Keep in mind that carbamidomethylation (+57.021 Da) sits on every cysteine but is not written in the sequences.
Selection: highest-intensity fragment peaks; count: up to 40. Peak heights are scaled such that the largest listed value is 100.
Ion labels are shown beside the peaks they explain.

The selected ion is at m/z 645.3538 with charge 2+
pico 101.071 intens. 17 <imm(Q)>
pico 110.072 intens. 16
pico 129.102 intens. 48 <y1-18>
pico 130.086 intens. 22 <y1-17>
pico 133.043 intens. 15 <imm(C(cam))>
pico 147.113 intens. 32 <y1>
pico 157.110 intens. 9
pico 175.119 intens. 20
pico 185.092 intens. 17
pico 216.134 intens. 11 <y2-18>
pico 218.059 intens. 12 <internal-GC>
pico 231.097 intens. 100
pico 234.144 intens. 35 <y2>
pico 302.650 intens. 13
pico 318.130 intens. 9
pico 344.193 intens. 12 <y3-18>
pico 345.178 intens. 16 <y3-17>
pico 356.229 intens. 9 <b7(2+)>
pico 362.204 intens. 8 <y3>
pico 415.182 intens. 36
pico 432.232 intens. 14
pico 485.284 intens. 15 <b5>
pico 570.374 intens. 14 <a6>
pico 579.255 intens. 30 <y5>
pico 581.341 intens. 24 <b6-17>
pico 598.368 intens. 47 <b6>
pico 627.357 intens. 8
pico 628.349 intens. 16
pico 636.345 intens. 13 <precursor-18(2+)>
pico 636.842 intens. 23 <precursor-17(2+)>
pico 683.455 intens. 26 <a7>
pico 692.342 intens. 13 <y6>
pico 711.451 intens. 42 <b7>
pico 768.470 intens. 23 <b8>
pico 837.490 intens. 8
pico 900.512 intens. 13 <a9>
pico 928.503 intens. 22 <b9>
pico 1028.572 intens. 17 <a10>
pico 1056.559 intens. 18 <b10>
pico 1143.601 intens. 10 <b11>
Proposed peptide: RGATVLIGCQSK (confidence 99%)
Elemental formula: C53H96N18O17S
Monoisotopic mass: 1288.6922 Da
Precursor mass error: +0.7 ppm
Bond coverage: 7 of 11
Source protein: Retinol dehydrogenase 11 (EmuJ_000422100, A0A068Y493)
Protein positions: 59-70
Order not shown by the fragments: R1-V5

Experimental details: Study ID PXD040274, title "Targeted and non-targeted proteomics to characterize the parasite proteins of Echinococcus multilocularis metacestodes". The sample analysed here came from Echinococcus multilocularis. Recorded for this sample: material: metacestode vesicle tissue; method: nanoLC C18, Q Exactive, data-dependent label-free. The digesting enzyme was trypsin. Note that fragmentation was by HCD.